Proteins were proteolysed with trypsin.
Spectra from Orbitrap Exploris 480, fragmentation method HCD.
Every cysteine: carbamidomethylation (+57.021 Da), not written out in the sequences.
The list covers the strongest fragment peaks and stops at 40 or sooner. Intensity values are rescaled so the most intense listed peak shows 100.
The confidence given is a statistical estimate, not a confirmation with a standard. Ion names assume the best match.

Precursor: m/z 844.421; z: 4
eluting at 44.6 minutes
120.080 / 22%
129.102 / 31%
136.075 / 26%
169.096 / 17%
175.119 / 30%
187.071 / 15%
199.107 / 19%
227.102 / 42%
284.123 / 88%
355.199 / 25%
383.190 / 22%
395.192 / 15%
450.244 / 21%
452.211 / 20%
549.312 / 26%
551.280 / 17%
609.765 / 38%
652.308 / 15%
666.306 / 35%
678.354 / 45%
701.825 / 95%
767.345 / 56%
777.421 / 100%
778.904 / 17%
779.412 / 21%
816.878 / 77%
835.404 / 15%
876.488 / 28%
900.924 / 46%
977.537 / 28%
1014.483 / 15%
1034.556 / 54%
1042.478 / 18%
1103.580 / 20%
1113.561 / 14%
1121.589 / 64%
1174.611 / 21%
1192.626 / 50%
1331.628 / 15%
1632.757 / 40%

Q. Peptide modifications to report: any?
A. The answer is no.

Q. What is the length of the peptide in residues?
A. Length: 32 residues.

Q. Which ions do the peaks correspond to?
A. 120.080 Imm-F | 169.096 internal PA | 175.119 y1 | 187.071 b2 | 199.107 internal PE-CO | 227.102 internal PE | 284.123 internal PEG | 383.190 internal PEGV | 395.192 internal PAPE | 450.244 y3 | 452.211 internal PAPEG | 549.312 y4 | 551.280 internal PAPEGV | 609.765 b11²⁺ | 666.306 b12²⁺ | 678.354 y5 | 701.825 b13²⁺ | 767.345 b14²⁺ | 777.421 y6 | 778.904 y15-H2O²⁺ | 779.412 y15-H2O²⁺+i | 816.878 b15²⁺ | 876.488 y7 | 900.924 b17²⁺ | 977.537 y8 | 1034.556 y9 | 1042.478 b20²⁺ | 1103.580 y10-H2O | 1121.589 y10 | 1174.611 y11-H2O | 1192.626 y11 | 1632.757 b15

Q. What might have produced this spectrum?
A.
1. GEAFDPHQHQAIAMVPAPEGVASGTVVEVFQR [99%]

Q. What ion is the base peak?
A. At m/z 777.421: y6, corresponding to the last 6 residues (VEVFQR), charge 1+.

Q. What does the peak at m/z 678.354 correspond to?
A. m/z 678.354 represents y5, namely the last 5 residues (EVFQR), charge 1+.